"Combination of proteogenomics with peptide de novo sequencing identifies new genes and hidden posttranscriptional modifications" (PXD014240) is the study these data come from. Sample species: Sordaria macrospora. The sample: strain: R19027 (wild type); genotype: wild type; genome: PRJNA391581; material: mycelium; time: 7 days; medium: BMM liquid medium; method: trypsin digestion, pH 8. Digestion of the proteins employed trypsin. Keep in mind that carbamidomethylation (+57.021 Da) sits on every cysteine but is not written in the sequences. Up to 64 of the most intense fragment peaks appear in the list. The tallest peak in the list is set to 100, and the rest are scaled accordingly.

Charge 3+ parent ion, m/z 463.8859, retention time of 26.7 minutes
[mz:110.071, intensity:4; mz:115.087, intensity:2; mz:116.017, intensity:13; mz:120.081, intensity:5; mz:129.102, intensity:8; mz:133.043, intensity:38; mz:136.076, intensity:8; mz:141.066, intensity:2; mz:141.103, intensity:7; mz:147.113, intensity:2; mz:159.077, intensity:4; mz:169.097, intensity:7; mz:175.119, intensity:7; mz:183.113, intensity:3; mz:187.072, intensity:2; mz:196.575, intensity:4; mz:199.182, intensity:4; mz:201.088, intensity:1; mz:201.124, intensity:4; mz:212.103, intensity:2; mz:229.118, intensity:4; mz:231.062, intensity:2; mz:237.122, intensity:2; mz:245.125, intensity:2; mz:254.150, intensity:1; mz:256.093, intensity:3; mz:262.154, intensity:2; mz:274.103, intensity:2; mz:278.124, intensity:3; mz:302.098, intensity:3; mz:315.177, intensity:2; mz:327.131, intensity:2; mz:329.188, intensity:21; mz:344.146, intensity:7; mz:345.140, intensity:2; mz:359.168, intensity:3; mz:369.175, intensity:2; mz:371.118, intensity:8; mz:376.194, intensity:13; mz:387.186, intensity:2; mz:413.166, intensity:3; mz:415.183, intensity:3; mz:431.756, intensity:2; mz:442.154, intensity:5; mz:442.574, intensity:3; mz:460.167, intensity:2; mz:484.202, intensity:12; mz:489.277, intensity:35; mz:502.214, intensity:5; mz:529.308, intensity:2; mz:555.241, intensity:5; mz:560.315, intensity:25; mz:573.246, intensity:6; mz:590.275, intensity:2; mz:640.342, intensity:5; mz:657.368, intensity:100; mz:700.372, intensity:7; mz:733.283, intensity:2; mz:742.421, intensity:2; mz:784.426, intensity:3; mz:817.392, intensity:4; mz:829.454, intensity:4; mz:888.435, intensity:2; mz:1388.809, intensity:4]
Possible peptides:
1. LDDASACPALNSR	very high, 99%
Modified residues: only the fixed ones; Precursor error: +0.3 ppm; Bond coverage: 11 of 12; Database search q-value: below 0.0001; Protein match: Uncharacterized protein (SMACR_03617, A0A8S8ZZ68)
Assignments:
133.043  imm. C(cam)
141.066  AS-H2O internal
141.103  PA-CO internal
159.077  AS internal
169.097  PA internal
175.119  y1
187.072  DA internal
201.124  a2
229.118  b2
231.062  DD internal
245.125  y2-NH3
256.093  DAS-H2O internal
262.154  y2
274.103  DAS internal
302.098  DDA internal
329.188  y6++
344.146  b3
345.140  DASA internal
359.168  y3-NH3
376.194  y3
387.186  a4
415.183  b4
484.202  b5-H2O
489.277  y4
502.214  b5
555.241  b6-H2O
560.315  y5
573.246  b6
640.342  y6-NH3
657.368  y6
733.283  b7
817.392  y7
888.435  y8